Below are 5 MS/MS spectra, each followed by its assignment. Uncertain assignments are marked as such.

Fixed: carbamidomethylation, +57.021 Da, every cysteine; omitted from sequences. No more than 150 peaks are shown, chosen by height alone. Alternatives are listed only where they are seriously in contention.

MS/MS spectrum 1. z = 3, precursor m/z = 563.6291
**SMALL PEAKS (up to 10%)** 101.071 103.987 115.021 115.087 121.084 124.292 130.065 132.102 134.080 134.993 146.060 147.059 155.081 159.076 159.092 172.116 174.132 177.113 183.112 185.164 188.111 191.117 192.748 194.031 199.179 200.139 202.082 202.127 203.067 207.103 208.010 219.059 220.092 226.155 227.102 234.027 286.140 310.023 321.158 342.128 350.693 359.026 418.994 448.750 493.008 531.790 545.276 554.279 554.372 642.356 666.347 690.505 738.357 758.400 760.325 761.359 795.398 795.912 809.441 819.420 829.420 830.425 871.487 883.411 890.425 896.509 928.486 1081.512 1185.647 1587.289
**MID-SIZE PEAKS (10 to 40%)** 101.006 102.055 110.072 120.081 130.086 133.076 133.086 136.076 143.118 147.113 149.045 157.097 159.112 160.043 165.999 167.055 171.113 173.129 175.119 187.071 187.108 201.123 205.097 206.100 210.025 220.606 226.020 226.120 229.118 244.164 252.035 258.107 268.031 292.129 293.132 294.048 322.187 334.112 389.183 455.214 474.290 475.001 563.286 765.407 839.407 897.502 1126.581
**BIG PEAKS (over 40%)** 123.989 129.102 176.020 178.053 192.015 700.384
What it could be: {"VGEAFKEVEPEDLVK": "99%"}
Monoisotopic mass: 1687.8669 Da
Mass error: -0.8 ppm
Residues whose order the peaks leave open: A4-F5, K6-E7, P10-E11, D12-V14
Peaks accounted for: y1 at 147.113, y4 at 474.290, y6 at 700.384, y6(2+) at 350.693, y7 at 829.420, y8 at 928.486, y10 at 1185.647, y14(2+) at 795.398, b2 at 157.097, b3 at 286.140, y1-17 at 130.086, a2 at 129.102, immonium E at 102.055, immonium F at 120.081, immonium F iso1 at 121.084

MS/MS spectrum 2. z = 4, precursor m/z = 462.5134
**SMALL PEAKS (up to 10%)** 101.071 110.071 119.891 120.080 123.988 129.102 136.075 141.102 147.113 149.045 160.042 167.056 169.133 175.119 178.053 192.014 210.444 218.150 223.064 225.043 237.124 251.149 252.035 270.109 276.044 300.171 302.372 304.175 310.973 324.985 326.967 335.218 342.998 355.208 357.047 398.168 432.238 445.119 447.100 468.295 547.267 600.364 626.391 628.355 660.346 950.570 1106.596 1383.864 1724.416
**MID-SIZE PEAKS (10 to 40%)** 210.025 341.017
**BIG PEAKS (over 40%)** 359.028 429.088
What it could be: {"FRQPVLPGDQLQLHAK": "60%"}
Peaks accounted for: y1 at 147.113, y2 at 218.150, y3 at 355.208, y4 at 468.295, y10 at 1106.596, b2 at 304.175, b3 at 432.238, b5 at 628.355, y1-18 at 129.102, a5 at 600.364, immonium Q at 101.071, immonium H at 110.071, immonium F at 120.080

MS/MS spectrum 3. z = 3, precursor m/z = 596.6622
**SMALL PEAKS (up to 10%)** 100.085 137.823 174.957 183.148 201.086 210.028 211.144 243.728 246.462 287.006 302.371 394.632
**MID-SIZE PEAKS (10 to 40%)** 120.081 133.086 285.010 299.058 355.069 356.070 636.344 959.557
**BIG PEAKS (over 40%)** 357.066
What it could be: {"EAIAEAMIPLIGQLYR": "60%"}
Peaks accounted for: y5 at 636.344, y8 at 959.557, b2 at 201.086

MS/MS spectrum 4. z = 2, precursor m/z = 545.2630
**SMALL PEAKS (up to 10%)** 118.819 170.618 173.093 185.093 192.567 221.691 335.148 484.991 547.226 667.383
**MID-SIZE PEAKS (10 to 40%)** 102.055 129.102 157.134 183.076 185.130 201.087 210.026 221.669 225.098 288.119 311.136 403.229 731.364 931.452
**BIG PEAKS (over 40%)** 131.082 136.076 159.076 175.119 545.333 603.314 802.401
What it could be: {"SAEAQAEVER": "99%"}
Monoisotopic mass: 1088.5098 Da
Mass error: +1.5 ppm
Residues whose order the peaks leave open: S1-A2, A6-E7, V8-E9
Peaks accounted for: y1 at 175.119, y3 at 403.229, y5 at 603.314, y6 at 731.364, y7 at 802.401, y8 at 931.452, b2 at 159.076, b3 at 288.119, a2 at 131.082, AE-28 internal at 173.093, AE-18 internal at 183.076, AE internal at 201.087, immonium E at 102.055

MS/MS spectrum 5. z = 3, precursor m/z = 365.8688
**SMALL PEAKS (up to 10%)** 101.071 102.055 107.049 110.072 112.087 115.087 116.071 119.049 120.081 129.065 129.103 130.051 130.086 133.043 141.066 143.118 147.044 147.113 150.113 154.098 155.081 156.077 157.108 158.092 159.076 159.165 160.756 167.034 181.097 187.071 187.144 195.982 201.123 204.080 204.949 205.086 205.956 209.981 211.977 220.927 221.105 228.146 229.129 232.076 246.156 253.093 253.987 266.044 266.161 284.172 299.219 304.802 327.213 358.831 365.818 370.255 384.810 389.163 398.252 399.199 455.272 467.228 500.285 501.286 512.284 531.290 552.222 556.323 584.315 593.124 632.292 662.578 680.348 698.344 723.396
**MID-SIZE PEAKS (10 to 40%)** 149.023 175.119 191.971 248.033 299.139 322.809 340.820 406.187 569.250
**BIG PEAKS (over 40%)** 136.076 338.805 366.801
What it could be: {"RAVAGELDHK": "90%"}
Monoisotopic mass: 1094.5833 Da
Mass error: +1.2 ppm
Residues whose order the peaks leave open: R1-A2
Peaks accounted for: y1 at 147.113, y2 at 284.172, y3 at 399.199, y4 at 512.284, y6 at 698.344, b2 at 228.146, b3 at 327.213, b4 at 398.252, b5 at 455.272, b6 at 584.315, y1-18 at 129.103, y1-17 at 130.086, y2-18 at 266.161, a3 at 299.219, a4 at 370.255, a6 at 556.323, immonium E at 102.055, immonium H at 110.072, immonium R-17 at 112.087

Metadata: Proteolysis: trypsin. Mass spectrometer used: Orbitrap Fusion. Where isotope peaks gave a fragment's charge, it was converted to its singly charged m/z.